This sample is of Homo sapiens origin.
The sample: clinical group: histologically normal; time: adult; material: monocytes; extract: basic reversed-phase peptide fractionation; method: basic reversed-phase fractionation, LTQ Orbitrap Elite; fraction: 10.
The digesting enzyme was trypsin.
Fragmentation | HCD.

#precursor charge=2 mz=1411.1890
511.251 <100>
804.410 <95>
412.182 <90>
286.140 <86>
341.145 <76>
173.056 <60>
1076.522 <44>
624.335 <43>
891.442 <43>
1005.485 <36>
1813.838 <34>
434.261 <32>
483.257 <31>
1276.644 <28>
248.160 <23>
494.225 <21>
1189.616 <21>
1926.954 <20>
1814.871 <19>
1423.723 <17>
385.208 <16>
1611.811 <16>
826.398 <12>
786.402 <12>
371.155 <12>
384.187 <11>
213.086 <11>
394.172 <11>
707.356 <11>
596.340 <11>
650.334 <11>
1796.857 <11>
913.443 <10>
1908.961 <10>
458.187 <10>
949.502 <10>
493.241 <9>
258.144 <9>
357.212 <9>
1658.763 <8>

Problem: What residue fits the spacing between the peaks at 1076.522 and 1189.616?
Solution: Measured gap 113.094 versus residue mass 113.084: a match to leucine or isoleucine (L/I).

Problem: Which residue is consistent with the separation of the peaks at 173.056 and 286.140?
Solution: For a gap of 113.084, the match is leucine or isoleucine (L/I), with residue mass 113.084.

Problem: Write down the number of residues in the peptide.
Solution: Number of residues: 27.

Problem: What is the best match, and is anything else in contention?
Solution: [+43.0058]-ELVPDQAVISDSTFSLANSPGSESVTK [99%]

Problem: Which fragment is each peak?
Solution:
b(1): 173.06
internal-PD: 213.09
y(2): 248.16
a(2): 258.14
b(2): 286.14
internal-PDQ: 341.15
a(3): 357.21
internal-PGSE: 371.16
b(3): 385.21
internal-PDQA: 412.18
y(4): 434.26
internal-PGSES: 458.19
internal-PDQAV: 511.25
internal-PDQAVI: 624.34
y(6): 650.33
y(7): 707.36
y(8)-H2O: 786.40
y(8): 804.41
y(9): 891.44
y(10): 1005.49
y(11): 1076.52
y(12): 1189.62
y(13): 1276.64
y(18): 1813.84

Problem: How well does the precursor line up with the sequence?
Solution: The error is -1.1 ppm relative to the theoretical m/z of 1411.1905.